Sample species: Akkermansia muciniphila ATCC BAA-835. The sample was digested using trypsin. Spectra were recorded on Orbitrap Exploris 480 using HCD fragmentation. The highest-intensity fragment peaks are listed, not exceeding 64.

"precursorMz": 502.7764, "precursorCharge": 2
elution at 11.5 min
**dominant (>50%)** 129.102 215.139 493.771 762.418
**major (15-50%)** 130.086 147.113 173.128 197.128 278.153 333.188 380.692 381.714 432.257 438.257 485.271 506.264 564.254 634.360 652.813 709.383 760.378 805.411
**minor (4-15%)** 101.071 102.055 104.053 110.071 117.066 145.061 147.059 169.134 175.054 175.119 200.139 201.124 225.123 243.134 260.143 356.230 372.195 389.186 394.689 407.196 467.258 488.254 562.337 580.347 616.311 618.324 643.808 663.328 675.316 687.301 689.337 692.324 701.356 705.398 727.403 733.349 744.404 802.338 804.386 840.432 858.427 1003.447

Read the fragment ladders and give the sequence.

Precursor m/z 502.7764, charge 2+, neutral mass 1003.538 Da.

From the C-terminus, the y series, with water plus one proton (19.018) as its origin:
y1 147.113: +128.095 = K
y2 278.153: +131.040 = M
y3 407.196: +129.043 = E
y4 506.264: +99.068 = V
y5 634.360: +128.096 = K
y6 705.398: +71.038 = A
y7 762.418: +57.020 = G
Subtract the last y ion from the whole peptide (MH+): 242.13 = a gap that may be E + L/I, or K + N (this step gives no order)

In the b series, reading runs from the N-terminus and begins at a proton (1.007):
b2 243.134: +242.127 = a gap that may be E + L/I, or K + N (this step gives no order)
b ion 727.403: +484.269 = a gap, not read here
The last b ion falls 259.13 short of MH+ minus water, which corresponds to a gap that may be K + M (this step gives no order)

Result: {242.127}GAKVEMK, incomplete where a mass is shown.

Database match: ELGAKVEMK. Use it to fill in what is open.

EL weighs 242.127, for the gap of 242.127.
Total: 1003.537 Da calculated, 1003.538 Da from the precursor.

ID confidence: firm, 99%
Fragment annotation:
a1 102.055
imm(M) 104.053
y1-H2O 129.102
y1-NH3 130.086
y1 147.113
int(AK) 200.139
a2 215.139
b2-H2O 225.123
b2 243.134
y2-H2O 260.143
y2 278.153
int(GAKV) 356.230
y7(2+) 381.714
y3-H2O 389.186
y3 407.196
y8(2+) 438.257
y4-H2O 488.254
precursor-H2O(2+) 493.771
y4 506.264
b6-H2O 580.347
y5 634.360
y6 705.398
b7-H2O 709.383
b7 727.403
y7-H2O 744.404
y7 762.418
b8-H2O 840.432